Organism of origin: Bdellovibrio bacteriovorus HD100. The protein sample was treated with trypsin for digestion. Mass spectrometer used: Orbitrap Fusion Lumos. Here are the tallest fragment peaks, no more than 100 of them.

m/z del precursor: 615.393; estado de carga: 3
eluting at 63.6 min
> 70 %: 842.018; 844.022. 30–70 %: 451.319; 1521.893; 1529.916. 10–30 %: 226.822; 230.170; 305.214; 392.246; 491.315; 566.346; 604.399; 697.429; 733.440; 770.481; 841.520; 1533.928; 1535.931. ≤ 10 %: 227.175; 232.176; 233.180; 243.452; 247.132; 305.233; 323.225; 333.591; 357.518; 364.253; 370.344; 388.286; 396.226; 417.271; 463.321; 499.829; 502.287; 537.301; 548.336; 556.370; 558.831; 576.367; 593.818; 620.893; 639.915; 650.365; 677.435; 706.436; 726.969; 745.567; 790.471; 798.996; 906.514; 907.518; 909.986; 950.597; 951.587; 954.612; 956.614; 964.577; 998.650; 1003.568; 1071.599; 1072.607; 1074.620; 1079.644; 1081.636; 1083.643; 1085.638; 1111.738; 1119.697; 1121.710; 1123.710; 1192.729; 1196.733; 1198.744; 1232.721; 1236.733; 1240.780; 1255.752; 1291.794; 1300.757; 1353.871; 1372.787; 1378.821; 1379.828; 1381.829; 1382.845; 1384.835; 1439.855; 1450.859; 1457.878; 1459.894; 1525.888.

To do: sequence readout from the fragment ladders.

The uncharged mass of the precursor at m/z 615.393 (3+) is 1843.157 Da.

We read the y series from the C-terminus, starting from water plus a proton (19.018):
y1 451.319: +432.301 = K(+304.21)
y2 566.346: +115.027 = D
y3 998.650: +432.304 = K(+304.21)
y4 1111.738: +113.088 = L/I
y5 1240.780: +129.042 = E
y6 1353.871: +113.091 = L/I
Subtract the last y ion from the whole peptide (MH+): 490.29 = maybe W, or S + V, after taking off the terminal +304.21; order not shown

Starting from a proton (1.007), the b series reads from the N-terminus:
b1 392.246: +391.239 = S with the terminal +304.21
b2 491.315: +99.069 = V
b3 604.399: +113.084 = L/I
b4 733.440: +129.041 = E

Record: peptide (tmtpro)-SVLELK(tmtpro)DK(tmtpro), matched; mass 1843.160 Da, calculated. The mass differences alone cannot distinguish L from I.

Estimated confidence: confident, 99%
What each peak is: y1 451.319, b7 2+ 697.429, b4 733.440, y2 566.346, tag ion 305.214, b1 392.246, b2 491.315, b3 604.399, y4 2+ 556.370, b6 2+ 639.915, y5 2+ 620.893, y6 2+ 677.435, y3 998.650, y7 2+ 726.969, y4 1111.738, y5 1240.780, y3 2+ 499.829, y2-H2O 548.336, a2 463.321, y6 1353.871, a1 364.253